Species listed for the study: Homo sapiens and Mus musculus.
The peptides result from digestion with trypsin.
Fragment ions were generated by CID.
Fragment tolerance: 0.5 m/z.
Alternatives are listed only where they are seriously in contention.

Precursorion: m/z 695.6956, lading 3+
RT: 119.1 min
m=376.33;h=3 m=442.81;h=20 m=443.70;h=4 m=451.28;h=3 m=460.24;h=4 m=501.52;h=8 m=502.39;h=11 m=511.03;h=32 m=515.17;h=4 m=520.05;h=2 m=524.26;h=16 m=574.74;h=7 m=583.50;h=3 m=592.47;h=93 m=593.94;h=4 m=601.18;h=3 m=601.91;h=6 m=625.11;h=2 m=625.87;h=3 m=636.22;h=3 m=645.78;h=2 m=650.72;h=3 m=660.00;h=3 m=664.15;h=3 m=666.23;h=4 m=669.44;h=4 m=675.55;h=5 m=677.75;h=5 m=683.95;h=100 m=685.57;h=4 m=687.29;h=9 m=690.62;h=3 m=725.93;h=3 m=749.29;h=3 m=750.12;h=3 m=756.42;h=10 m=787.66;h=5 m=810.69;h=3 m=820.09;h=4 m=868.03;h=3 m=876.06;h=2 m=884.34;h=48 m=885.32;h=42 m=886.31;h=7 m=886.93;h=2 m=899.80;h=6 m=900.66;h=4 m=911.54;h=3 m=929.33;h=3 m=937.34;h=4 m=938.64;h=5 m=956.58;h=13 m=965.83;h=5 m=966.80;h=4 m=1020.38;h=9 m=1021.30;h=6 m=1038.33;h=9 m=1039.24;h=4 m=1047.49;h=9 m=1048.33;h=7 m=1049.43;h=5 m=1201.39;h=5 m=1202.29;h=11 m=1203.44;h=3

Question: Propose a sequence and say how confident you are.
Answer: (tmt)-YIQDSTTYPEQELLR
Estimated confidence: 99%
Competing matches: none found

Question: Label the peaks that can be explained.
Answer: 592.47 (b8-H2O++) | 884.34 (y7) | 511.03 (b7-H2O++) | 442.81 (y7++) | 524.26 (y8++) | 1047.49 (y8) | 1038.33 (b7) | 1020.38 (b7-H2O) | 1048.33 (y8 iso1) | 574.74 (y9++) | 1021.30 (b7-H2O iso1) | 1201.39 (b8) | 937.34 (b6) | 1039.24 (b7 iso1) | 749.29 (b4)

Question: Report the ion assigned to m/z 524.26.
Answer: The m/z 524.26 peak is y8++, meaning the last 8 residues (YPEQELLR), charge 2+.

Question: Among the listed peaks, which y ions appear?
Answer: y7, y8 and y9.

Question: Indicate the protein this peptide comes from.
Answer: Small G protein signaling modulator 1 (Sgsm1, Q8BPQ7, Mus musculus), residues 542 to 556.

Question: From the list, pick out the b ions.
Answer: b4, b6, b7 and b8.